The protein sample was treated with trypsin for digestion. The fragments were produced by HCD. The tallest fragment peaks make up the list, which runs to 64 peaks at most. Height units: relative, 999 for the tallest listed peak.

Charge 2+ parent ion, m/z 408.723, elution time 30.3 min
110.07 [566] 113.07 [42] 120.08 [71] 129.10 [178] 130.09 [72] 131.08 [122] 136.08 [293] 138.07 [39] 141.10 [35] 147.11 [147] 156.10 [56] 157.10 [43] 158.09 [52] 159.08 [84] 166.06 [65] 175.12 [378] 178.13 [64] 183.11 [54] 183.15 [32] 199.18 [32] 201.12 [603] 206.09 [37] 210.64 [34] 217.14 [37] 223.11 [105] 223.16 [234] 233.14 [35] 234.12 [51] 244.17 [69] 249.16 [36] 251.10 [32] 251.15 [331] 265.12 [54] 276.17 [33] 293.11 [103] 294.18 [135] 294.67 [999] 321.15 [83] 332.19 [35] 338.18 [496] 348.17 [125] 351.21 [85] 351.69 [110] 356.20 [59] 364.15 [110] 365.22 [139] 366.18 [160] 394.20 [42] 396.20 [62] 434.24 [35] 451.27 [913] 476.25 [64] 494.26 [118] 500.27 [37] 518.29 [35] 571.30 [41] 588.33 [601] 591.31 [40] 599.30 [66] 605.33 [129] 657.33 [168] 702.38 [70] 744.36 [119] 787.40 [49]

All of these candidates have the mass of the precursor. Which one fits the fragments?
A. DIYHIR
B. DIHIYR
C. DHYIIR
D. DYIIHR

It's B: DIHIYR. Matching the b and y ions to the spectrum gives 5 for A, 7 for B, 3 for C and 2 for D.

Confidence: 99%
Peak annotations: y4++ = 294.67; y3 = 451.27; a2 = 201.12; y4 = 588.33; imm(H) = 110.07; y2 = 338.18; y1 = 175.12; internal IH = 251.15; imm(Y) = 136.08; internal IH-CO = 223.16; b3 = 366.18; b3-H2O = 348.17; y5++ = 351.21; y2-NH3 = 321.15; y1-NH3 = 158.09; y4-NH3 = 571.30; y3-NH3 = 434.24